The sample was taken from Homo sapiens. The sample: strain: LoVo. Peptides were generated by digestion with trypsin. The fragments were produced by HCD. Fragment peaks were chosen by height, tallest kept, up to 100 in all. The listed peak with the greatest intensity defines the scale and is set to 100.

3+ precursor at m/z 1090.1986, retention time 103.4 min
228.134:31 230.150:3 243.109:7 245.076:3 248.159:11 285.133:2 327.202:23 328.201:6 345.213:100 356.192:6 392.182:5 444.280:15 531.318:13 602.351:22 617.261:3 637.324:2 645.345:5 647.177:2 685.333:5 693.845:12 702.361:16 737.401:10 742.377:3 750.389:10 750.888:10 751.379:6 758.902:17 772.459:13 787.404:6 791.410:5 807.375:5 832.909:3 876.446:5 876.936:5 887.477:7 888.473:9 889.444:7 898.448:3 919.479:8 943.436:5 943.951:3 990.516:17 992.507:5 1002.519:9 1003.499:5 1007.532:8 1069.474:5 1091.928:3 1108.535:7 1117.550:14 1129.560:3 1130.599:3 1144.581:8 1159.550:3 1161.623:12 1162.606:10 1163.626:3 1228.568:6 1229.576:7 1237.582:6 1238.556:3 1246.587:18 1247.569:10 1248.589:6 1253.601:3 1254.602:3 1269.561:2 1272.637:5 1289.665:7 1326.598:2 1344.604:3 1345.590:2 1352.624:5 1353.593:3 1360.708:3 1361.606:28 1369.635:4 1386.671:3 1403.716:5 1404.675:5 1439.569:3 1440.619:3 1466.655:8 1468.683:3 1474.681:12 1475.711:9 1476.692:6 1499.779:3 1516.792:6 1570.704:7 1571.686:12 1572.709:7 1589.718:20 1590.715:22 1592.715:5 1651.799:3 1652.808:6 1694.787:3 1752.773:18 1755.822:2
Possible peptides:
1. INVVNNHQAK[+43.0058]QNLYDLDEDDDGIASVPTK - near certain
Modifications: carbamylation on K10
Elemental formula: C138H218N40O52
Theoretical neutral mass: 3267.5644 Da
Precursor error: +2.9 ppm
Protein match: Polymerase delta-interacting protein 3 (POLDIP3, Q9BY77)
Position in protein: 169-197
Taxon: Homo sapiens
Neutral mass: 3267.574 Da
Fragment annotation: y3 = 345.213; b2 = 228.134; y13 = 1361.606; b3 = 327.202; y15 isotope = 1590.715; y6 = 602.351; y15 = 1589.718; y16 = 1752.773; y12 = 1246.587; b9 = 990.516; b13²⁺ = 758.902; b12²⁺ = 702.361; y4 = 444.280; y11 = 1117.550; y5 = 531.318; y8 = 772.459; b12-NH3²⁺ = 693.845; y15-H2O = 1571.686; y14 = 1474.681; b10 = 1161.623; y2 = 248.159; b13-NH3²⁺ isotope = 750.888; b13-NH3²⁺ = 750.389; y10 = 1002.519; b8 = 919.479; b10-NH3 = 1144.581; b15-NH3²⁺ = 889.444; b11 = 1289.665; y9 = 887.477; y12-NH3 = 1229.576; y15-NH3 = 1572.709; y12-H2O = 1228.568; b13 = 1516.792; b17-NH3²⁺ = 1003.499; b7 = 791.410; int LYD = 392.182; b11²⁺ = 645.345; b12 = 1403.716; b11-NH3 = 1272.637; b24²⁺ = 1369.635; int DE = 245.076; y2-H2O = 230.150; b12-NH3 = 1386.671; b13-NH3 = 1499.779; y13-NH3 = 1344.604; b6-NH3 = 637.324
Probably co-isolated: GANLEEVNDEGYTPLMEAAR, charge 2, m/z 1090.00; its peaks: b3 = 243.109; b4 = 356.192; y11 = 1237.582; y13 = 1466.655